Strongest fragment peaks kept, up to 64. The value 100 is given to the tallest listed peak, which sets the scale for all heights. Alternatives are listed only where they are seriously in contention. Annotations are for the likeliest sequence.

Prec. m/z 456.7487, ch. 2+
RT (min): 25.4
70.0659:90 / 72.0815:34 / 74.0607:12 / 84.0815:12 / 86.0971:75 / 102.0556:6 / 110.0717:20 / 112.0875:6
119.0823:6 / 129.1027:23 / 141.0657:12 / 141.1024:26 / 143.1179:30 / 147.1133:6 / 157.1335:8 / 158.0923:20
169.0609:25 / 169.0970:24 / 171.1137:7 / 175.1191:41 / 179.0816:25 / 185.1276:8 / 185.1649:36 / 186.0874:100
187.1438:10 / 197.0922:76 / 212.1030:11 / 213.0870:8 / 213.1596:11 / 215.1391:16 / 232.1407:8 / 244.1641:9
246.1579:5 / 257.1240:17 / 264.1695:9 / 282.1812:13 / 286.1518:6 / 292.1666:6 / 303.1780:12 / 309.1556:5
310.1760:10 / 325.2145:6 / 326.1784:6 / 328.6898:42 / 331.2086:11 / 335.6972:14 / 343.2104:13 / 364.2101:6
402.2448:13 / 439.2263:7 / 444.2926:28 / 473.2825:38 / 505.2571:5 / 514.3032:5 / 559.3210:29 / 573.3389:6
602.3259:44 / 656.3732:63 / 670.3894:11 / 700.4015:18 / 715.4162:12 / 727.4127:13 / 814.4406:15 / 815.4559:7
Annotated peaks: {"y1 +R": 175.1191, "y2 +G": 232.1407, "y3 +V": 331.2086, "y4 +L": 444.2926, "y5 +D": 559.3210, "y6 +P": 656.3732, "y6(2+)": 328.6898, "y7 +A": 727.4127, "y7(2+)": 364.2101, "b2 +AN": 186.0874, "b3 +A": 257.1240, "b2-17": 169.0609, "a2": 158.0923, "internal-AP-28": 141.1024, "internal-AP": 169.0970, "internal-LV-28": 185.1649, "internal-PD": 213.0870, "internal-LV": 213.1596, "Imm-P": 70.0659, "Imm-V": 72.0815, "Imm-L/I": 86.0971, "Imm-R-17": 112.0875}
Ranking:
1) ANAPDLVGR [secure]
Formula: C38H65N13O13; Mass error: +0.4 ppm; Share of listed intensity explained: 55%; Cleavages seen: 7 of 8; Taxon: Frankia alni; Residues whose order the peaks leave open: A1-N2

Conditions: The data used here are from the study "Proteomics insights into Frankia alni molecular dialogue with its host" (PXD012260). Material from Frankia alni ACN14a was analysed. Sample details: strain: ACN14a. Proteins were proteolysed with trypsin. These spectra were measured on Q Exactive.